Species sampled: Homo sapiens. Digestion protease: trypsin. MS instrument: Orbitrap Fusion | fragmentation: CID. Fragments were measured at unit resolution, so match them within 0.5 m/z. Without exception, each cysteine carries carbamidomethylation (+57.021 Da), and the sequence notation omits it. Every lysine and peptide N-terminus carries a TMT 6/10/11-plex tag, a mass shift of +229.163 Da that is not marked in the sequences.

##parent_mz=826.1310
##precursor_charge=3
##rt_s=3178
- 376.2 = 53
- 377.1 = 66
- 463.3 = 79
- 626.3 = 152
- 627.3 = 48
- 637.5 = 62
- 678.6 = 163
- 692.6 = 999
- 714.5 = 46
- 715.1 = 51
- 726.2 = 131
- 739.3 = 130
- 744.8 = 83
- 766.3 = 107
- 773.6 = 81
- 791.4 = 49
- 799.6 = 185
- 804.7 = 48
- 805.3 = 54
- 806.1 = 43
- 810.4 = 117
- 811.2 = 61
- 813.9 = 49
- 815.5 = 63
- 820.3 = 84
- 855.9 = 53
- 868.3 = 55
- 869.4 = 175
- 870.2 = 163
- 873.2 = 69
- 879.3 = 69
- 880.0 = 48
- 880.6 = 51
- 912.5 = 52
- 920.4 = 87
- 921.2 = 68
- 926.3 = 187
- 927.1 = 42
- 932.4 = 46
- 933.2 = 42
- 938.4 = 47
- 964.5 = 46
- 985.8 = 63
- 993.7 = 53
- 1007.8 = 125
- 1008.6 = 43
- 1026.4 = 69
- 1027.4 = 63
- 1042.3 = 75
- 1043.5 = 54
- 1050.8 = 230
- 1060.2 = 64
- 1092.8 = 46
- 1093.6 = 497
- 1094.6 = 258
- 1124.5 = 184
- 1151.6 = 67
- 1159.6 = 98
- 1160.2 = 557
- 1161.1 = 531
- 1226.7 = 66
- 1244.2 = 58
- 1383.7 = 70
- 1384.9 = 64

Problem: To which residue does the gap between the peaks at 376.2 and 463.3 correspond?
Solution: The two peaks differ by 87.1; this matches serine (S), residue mass 87.0.

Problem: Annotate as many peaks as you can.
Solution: 692.6 = b7++; 1093.6 = y7; 1094.6 = y7 isotope; 1050.8 = y13++ or b13++; 926.3 = b11++; 799.6 = y9++; 869.4 = b10++; 626.3 = y3; 726.2 = y8++; 739.3 = y4; 1007.8 = b12++; 766.3 = b4; 920.4 = y11++; 820.3 = p-H2O+++; 463.3 = y2; 1383.7 = b7; 1026.4 = b6; 879.3 = b5; 377.1 = b1; 1384.9 = b7 isotope; 855.9 = y10++; 376.2 = y1; 627.3 = y3 isotope

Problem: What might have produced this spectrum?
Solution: FMEELFKPQELYSK
Chance of being right: 0.99

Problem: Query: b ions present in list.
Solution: b1, b4, b5, b6, b7, b10, b11 and b12.

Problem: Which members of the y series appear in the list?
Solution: y1, y2, y3, y4, y7, y8, y9, y10 and y11.